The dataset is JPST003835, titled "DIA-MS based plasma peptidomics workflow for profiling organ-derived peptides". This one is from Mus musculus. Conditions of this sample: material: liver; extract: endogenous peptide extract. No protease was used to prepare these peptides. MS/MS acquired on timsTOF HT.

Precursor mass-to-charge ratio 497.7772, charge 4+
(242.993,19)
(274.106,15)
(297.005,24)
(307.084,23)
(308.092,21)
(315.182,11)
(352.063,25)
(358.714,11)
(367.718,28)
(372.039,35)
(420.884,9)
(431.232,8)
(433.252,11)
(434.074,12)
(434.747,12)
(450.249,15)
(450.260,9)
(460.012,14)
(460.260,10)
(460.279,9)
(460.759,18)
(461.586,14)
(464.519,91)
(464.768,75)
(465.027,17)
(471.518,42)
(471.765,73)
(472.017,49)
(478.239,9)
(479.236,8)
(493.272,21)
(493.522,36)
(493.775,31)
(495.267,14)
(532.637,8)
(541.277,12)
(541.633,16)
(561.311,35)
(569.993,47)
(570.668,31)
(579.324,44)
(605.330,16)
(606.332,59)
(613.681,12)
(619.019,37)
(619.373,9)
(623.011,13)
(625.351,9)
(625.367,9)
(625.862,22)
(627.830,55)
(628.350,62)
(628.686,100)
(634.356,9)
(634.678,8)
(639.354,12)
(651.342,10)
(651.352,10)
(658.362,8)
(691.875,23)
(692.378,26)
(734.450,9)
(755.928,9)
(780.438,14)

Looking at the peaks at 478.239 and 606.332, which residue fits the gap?
Observed 128.093, residue mass 128.095, matched to lysine (K).

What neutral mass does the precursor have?
1987.080 Da. Working: subtract the proton mass 1.00728 from the m/z, then multiply by 4.

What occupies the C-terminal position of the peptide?
S = serine.

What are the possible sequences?
ARSYKKMESKKRELFS
Chance of being right: 0.99

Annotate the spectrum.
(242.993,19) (unknown)
(274.106,15) (unknown)
(297.005,24) (unknown)
(307.084,23) (unknown)
(308.092,21) (unknown)
(315.182,11) (b3)
(352.063,25) (unknown)
(358.714,11) (b6-18^2+)
(367.718,28) (b6^2+)
(372.039,35) (unknown)
(420.884,9) (unknown)
(431.232,8) (unknown)
(433.252,11) (unknown)
(434.074,12) (unknown)
(434.747,12) (unknown)
(450.249,15) (a4)
(450.260,9) (unknown)
(460.012,14) (unknown)
(460.260,10) (unknown)
(460.279,9) (unknown)
(460.759,18) (unknown)
(461.586,14) (y11^3+)
(464.519,91) (unknown)
(464.768,75) (unknown)
(465.027,17) (unknown)
(471.518,42) (unknown)
(471.765,73) (unknown)
(472.017,49) (unknown)
(478.239,9) (b4)
(479.236,8) (unknown)
(493.272,21) (parent-18^4+)
(493.522,36) (parent-17^4+)
(493.775,31) (parent-17^4+ iso1)
(495.267,14) (unknown)
(532.637,8) (unknown)
(541.277,12) (b9^2+)
(541.633,16) (b13^3+)
(561.311,35) (unknown)
(569.993,47) (unknown)
(570.668,31) (unknown)
(579.324,44) (b14^3+)
(605.330,16) (b10^2+)
(606.332,59) (b5)
(613.681,12) (unknown)
(619.019,37) (unknown)
(619.373,9) (unknown)
(623.011,13) (unknown)
(625.351,9) (unknown)
(625.367,9) (unknown)
(625.862,22) (unknown)
(627.830,55) (y10^2+)
(628.350,62) (b15^3+)
(628.686,100) (b15^3+ iso1)
(634.356,9) (unknown)
(634.678,8) (unknown)
(639.354,12) (unknown)
(651.342,10) (y5)
(651.352,10) (unknown)
(658.362,8) (unknown)
(691.875,23) (y11^2+)
(692.378,26) (y11^2+ iso1)
(734.450,9) (unknown)
(755.928,9) (y12^2+)
(780.438,14) (unknown)

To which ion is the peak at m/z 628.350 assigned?
It is b15^3+ at m/z 628.350: the first 15 residues (ARSYKKMESKKRELF), charge 3+.

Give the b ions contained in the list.
b3, b4, b5, b6, b9, b10, b13, b14 and b15.

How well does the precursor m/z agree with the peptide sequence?
Calculated m/z: 497.7741; error: +6.2 ppm.

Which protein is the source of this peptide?
Thiol S-methyltransferase TMT1B (Tmt1b, Q9DD20), residues 45 to 60.